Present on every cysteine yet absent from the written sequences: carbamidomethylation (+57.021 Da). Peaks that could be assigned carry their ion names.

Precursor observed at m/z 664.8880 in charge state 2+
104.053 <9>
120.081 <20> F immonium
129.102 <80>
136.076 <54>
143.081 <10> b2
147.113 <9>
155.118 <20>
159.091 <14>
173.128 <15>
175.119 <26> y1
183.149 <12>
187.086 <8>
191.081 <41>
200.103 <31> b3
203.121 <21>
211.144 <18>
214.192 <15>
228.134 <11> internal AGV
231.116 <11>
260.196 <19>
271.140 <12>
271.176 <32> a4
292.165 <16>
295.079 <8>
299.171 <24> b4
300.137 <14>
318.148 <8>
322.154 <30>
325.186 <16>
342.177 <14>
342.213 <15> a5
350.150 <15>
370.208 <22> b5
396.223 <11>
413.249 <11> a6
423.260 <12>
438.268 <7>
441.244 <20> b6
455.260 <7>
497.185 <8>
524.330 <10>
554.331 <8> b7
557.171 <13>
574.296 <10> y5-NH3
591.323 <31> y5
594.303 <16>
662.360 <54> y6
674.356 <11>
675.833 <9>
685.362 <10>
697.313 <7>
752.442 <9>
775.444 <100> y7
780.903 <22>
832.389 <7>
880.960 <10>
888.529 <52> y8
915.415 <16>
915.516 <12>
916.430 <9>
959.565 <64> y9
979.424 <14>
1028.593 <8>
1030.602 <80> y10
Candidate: AAGVAAIIAPTFAR
Confidence: firm, 99%
Bond coverage: 9 of 13
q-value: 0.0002

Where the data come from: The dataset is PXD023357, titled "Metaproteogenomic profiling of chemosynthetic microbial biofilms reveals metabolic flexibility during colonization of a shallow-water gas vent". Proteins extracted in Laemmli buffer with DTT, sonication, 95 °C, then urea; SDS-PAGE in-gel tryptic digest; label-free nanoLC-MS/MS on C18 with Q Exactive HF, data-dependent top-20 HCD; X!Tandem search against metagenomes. Sample details: organism: microbial mat metagenome (Epsilon- and Gammaproteobacteria); material: filamentous microbial biofilm; setting: shallow-water marine gas vent, about 3 m depth; extract: total protein, Laemmli buffer and urea, in-gel trypsin digest; method: label-free nanoLC-MS/MS, C18, Q Exactive HF, data-dependent acquisition. Peptides were generated by digestion with trypsin.